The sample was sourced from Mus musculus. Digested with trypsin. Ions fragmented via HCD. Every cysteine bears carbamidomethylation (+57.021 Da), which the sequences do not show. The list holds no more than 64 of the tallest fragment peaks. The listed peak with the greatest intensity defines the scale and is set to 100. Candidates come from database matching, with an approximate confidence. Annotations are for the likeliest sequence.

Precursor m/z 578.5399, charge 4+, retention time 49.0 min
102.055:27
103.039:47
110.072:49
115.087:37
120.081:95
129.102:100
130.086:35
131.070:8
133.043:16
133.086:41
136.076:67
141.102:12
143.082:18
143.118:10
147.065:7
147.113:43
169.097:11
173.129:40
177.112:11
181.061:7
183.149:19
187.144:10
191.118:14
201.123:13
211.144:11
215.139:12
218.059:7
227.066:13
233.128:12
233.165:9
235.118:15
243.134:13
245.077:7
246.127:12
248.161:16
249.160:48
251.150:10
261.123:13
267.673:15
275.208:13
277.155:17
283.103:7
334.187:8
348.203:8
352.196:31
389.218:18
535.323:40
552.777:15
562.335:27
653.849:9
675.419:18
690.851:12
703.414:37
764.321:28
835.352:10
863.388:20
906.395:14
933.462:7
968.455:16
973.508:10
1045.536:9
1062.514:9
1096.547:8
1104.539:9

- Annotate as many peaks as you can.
  102.055 -> Imm-E; 110.072 -> Imm-H; 129.102 -> y1-H2O+; 130.086 -> y1-NH3+; 133.043 -> Imm-C(cam); 136.076 -> Imm-Y; 147.113 -> y1+; 187.144 -> a2+; 215.139 -> b2+; 275.208 -> y2+; 334.187 -> b3-H2O+; 348.203 -> int(LHP); 352.196 -> b3+; 389.218 -> int(PYK); 535.323 -> y4+; 562.335 -> b5+; 675.419 -> b6+; 703.414 -> y6+; 933.462 -> y8+; 1062.514 -> y9+; 1096.547 -> y19-H2O++

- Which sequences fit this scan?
  TLHPLLEDGCIEDDPAPYKK, almost certain, 99%